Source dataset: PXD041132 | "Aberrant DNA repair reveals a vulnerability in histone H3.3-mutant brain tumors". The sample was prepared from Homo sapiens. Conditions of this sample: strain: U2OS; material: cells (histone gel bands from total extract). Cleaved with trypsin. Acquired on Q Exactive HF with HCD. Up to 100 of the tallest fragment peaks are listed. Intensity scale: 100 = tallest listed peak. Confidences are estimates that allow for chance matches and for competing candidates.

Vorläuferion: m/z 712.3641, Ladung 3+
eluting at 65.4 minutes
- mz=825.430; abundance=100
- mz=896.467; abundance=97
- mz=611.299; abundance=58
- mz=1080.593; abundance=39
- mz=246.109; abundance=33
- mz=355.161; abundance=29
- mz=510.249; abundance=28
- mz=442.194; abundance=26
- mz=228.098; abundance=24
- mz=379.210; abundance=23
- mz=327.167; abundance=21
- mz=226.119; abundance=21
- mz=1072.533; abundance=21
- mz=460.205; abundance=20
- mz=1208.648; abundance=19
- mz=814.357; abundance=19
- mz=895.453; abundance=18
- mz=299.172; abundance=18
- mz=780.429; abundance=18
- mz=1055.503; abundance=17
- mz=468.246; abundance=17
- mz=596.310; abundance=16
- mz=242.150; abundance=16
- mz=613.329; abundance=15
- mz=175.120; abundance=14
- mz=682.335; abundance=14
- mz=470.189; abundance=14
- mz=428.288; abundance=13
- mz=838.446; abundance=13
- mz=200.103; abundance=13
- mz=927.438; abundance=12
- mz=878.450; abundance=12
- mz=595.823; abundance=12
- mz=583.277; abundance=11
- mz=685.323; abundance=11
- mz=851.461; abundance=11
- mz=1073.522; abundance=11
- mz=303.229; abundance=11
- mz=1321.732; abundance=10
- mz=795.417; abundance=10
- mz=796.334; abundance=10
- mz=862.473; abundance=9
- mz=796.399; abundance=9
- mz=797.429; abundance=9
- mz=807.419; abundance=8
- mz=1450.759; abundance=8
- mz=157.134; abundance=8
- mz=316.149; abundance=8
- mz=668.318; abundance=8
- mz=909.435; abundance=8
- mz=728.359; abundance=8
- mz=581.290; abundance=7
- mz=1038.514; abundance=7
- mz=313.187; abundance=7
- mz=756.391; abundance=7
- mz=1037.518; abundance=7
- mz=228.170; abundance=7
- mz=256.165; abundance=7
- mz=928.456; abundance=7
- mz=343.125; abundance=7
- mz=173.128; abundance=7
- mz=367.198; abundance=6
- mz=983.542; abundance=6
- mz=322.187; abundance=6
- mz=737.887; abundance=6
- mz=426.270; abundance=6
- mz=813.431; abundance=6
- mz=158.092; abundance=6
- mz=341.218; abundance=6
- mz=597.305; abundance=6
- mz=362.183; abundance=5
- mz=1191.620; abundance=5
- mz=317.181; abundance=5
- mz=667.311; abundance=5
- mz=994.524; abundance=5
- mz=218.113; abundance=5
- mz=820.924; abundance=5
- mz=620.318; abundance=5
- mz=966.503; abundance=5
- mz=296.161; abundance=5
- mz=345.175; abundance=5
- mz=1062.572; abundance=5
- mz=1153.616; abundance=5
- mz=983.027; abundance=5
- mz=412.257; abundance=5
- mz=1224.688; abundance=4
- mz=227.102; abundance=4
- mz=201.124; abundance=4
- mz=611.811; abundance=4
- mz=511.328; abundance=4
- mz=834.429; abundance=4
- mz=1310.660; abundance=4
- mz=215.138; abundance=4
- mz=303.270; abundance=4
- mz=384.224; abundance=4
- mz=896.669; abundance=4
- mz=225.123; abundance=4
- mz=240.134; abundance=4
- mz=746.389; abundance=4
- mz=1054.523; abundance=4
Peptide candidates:
1. SGTVDPQELQK[+56.0262]ALTTMGFR (prob. 0.90)
Precursor error: -1.1 ppm
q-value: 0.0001
Source protein: Sorcin (SRI, P30626)
Peak identities: 175.12 y1 | 322.19 y2 | 379.21 y3 | 510.25 y4 | 611.30 y5 | 825.43 y7 | 896.47 y8 | 1080.59 y9 | 1208.65 y10 | 1321.73 y11 | 1450.76 y12 | 838.45 y14^2 | 246.11 b3 | 345.18 b4 | 460.21 b5 | 685.32 b7 | 814.36 b8 | 927.44 b9 | 1055.50 b10 | 620.32 b11^2 | 1310.66 b12 | 813.43 b15^2 | 158.09 y1-NH3 | 362.18 y3-NH3 | 807.42 y7-H2O | 878.45 y8-H2O | 1062.57 y9-H2O | 1191.62 y10-NH3 | 595.82 y10-H2O^2 | 596.31 y10-NH3^2 | 228.10 b3-H2O | 327.17 b4-H2O | 442.19 b5-H2O | 667.31 b7-H2O | 909.44 b9-H2O | 218.11 a3 | 317.18 a4 | 173.13 int. TV-CO | 201.12 int. TV | 215.14 int. LT | 226.12 int. PQ | 228.17 int. K[+56.0262]A-CO | 242.15 int. LQ | 256.17 int. K[+56.0262]A | 313.19 int. QK[+56.0262] | 316.15 int. TVD | 355.16 int. PQE | 384.22 int. QK[+56.0262]A | 426.27 int. LQK[+56.0262] | 468.25 int. PQEL | 470.19 int. DPQE | 780.43 int. PQELQK[+56.0262]